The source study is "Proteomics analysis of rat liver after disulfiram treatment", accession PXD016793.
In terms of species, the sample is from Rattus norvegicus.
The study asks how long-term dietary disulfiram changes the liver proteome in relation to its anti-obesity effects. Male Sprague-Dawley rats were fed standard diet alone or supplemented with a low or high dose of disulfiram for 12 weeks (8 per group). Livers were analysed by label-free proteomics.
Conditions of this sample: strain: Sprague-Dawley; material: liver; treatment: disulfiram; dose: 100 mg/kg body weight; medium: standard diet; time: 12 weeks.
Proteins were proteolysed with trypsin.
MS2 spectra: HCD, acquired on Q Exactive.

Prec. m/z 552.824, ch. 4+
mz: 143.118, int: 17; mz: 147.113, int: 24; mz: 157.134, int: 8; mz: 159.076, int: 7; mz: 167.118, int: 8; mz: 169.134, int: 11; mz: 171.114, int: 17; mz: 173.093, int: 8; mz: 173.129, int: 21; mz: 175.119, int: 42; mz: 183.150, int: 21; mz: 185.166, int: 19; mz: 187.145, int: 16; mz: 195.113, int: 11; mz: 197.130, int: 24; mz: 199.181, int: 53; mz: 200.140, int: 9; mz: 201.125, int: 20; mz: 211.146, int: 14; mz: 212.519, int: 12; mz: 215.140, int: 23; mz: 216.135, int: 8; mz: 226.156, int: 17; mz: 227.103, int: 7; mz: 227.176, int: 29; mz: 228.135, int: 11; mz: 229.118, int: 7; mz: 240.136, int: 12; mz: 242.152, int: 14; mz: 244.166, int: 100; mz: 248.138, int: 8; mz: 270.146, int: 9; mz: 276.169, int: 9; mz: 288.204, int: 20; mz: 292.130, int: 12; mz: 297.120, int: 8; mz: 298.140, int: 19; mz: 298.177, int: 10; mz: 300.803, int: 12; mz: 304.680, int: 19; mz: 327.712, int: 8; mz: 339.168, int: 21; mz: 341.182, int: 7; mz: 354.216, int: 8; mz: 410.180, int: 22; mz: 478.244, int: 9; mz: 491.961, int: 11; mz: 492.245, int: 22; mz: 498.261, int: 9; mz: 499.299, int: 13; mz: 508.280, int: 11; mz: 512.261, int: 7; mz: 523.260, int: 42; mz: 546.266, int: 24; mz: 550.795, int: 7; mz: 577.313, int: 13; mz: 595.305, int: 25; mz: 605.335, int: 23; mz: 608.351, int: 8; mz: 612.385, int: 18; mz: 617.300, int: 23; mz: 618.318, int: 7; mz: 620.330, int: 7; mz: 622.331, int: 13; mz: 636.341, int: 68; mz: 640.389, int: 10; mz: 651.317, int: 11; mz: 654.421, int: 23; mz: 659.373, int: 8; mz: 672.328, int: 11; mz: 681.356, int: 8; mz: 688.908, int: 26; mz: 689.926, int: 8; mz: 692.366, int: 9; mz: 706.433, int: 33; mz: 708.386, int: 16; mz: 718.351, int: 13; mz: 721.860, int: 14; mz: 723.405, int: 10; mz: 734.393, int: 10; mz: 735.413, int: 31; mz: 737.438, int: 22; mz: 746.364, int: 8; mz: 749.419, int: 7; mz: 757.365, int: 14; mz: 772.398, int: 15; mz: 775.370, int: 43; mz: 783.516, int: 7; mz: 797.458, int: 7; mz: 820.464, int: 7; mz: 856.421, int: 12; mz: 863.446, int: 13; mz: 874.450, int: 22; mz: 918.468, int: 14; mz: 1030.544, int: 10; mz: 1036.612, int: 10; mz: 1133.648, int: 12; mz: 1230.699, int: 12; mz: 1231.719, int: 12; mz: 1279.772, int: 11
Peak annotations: y2 at 244.166, b6 at 636.341, b5 at 523.260, b7 at 735.413, y13 2+ at 688.908, PPEALS internal at 595.305, y1 at 147.113, y6 at 654.421, b4 at 410.180, y14 2+ at 737.438, PPPEA internal at 492.245, PEA internal at 298.140, y2-H2O at 226.156, PPEAL internal at 508.280, y14 3+ at 491.961, y12 at 1279.772, y12 2+ at 640.389, PLS internal at 298.177, y6 2+ at 327.712, a6 at 608.351
Likeliest peptide: GSHQLLVPPPEALSKPLSIPK, 90%
Molecular formula: C102H170N26O28
Explained intensity: 31%
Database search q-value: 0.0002
Protein's organism: Rattus norvegicus
Neutral mass: 2207.267 Da
Stretches of unproven order: G1-Q4, P10-K15, P16-I19